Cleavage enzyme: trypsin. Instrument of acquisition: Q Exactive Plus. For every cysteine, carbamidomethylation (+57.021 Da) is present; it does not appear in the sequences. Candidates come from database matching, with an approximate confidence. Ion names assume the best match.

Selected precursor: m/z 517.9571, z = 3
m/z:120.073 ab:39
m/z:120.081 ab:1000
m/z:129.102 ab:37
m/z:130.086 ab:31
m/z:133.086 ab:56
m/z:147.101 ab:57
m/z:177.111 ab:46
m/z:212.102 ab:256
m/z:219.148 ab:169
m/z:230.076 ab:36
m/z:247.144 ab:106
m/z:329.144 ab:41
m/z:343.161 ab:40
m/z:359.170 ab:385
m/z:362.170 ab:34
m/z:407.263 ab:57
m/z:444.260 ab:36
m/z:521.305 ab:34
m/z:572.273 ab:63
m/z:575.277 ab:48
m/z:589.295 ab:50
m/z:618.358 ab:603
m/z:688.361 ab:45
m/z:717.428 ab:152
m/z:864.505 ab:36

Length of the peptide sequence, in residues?
Residues: 13.

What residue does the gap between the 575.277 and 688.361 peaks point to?
They sit 113.084 apart, and that matches leucine or isoleucine (L/I) (residue mass 113.084).

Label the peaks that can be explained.
120.081 (immonium F); 129.102 (y1-18); 130.086 (y1-17); 212.102 (internal PN); 219.148 (a2); 230.076 (internal DN); 247.144 (b2); 329.144 (internal VDN); 343.161 (internal DNL); 359.170 (internal PNF); 362.170 (internal FVD); 407.263 (y3); 521.305 (y4); 575.277 (b5); 618.358 (y5); 688.361 (b6); 717.428 (y6); 864.505 (y7)

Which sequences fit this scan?
VFVDNLFVPNFLK
Match confidence: almost certain